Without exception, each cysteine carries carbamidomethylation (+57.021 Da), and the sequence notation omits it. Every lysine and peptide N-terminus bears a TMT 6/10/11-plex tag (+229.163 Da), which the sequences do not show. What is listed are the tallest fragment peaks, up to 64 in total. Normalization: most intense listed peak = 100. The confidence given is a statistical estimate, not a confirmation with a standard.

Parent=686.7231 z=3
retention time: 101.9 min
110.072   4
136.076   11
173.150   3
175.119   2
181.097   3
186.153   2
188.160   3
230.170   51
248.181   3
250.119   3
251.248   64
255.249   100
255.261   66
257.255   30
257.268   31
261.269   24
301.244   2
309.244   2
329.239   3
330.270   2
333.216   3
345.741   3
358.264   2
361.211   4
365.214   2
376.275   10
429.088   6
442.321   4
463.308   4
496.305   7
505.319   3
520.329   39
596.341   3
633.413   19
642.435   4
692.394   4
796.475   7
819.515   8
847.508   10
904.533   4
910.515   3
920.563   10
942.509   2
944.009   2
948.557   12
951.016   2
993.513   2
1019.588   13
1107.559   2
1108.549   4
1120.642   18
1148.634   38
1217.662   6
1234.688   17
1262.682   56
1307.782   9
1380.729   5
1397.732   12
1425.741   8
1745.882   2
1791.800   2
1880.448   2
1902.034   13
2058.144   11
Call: MKETAENYLGSK
Confidence: confident, 99%
PTMs: only the fixed ones
Monoisotopic mass: 2057.1436 Da
Error: +1.9 ppm
Bonds covered: 10 of 11
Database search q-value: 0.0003
Neutral mass: 2057.147 Da
Order not fixed by the main ion series: K2-E3
Annotation: 136.076 -> immonium Y; 230.170 -> whole tag; 333.216 -> a1; 358.264 -> y1-18; 361.211 -> b1; 376.275 -> y1; 463.308 -> y2; 520.329 -> y3; 633.413 -> y4; 796.475 -> y5; 819.515 -> a3; 847.508 -> b3; 910.515 -> y6; 920.563 -> a4; 948.557 -> b4; 1019.588 -> b5; 1120.642 -> a6; 1148.634 -> b6; 1234.688 -> a7; 1262.682 -> b7; 1425.741 -> b8; 2058.144 -> prec

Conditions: Material from Cyprinodon variegatus was analysed. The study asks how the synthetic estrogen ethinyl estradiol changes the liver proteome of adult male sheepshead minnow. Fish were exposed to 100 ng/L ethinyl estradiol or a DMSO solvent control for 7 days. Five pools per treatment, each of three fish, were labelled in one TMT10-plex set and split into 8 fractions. The sample: run type: fraction series; material: liver; sex: male; TMT mix: 5 ethinyl estradiol 100 ng/L pools and 5 solvent control (DMSO) pools; time: 7 days exposure. Proteolysis was carried out with trypsin. Spectra were acquired on LTQ Orbitrap Elite.